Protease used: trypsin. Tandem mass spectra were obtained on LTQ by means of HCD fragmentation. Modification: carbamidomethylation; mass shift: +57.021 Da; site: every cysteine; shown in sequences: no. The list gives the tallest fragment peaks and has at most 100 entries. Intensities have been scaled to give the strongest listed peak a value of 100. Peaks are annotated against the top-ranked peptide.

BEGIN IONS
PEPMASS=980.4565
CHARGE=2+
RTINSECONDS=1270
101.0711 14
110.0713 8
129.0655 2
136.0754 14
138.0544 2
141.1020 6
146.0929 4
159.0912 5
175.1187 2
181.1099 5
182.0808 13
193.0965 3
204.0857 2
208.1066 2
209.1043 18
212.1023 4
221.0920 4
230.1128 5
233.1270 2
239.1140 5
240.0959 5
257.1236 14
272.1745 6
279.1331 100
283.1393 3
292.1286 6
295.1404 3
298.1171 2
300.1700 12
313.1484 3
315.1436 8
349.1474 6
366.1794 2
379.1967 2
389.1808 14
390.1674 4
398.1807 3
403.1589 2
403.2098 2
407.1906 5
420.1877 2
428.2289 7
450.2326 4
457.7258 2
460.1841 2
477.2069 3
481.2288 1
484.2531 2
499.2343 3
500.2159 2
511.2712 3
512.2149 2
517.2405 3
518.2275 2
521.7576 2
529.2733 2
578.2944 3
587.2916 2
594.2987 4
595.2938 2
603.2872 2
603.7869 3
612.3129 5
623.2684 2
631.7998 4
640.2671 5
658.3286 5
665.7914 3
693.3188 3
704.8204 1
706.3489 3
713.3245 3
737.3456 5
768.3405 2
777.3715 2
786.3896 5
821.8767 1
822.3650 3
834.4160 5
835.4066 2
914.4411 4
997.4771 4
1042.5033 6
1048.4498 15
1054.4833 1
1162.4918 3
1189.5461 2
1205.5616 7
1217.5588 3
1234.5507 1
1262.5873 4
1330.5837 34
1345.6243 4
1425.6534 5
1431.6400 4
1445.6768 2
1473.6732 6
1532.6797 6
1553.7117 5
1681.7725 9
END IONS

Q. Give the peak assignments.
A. 101.0711 (Q immonium); 159.0912 (W immonium); 175.1187 (y1); 272.1745 (a2); 283.1393 (PAN internal); 300.1700 (b2); 428.2289 (b3); 450.2326 (y4); 511.2712 (b4-H2O); 517.2405 (WQTT internal); 529.2733 (b4); 612.3129 (b5-H2O); 665.7914 (y12++); 693.3188 (y6); 821.8767 (y15-H2O++); 822.3650 (y7); 1048.4498 (y9); 1162.4918 (y10); 1330.5837 (y12); 1431.6400 (y13); 1532.6797 (y14)

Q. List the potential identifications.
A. IWQTTPANPEENETSSR 99%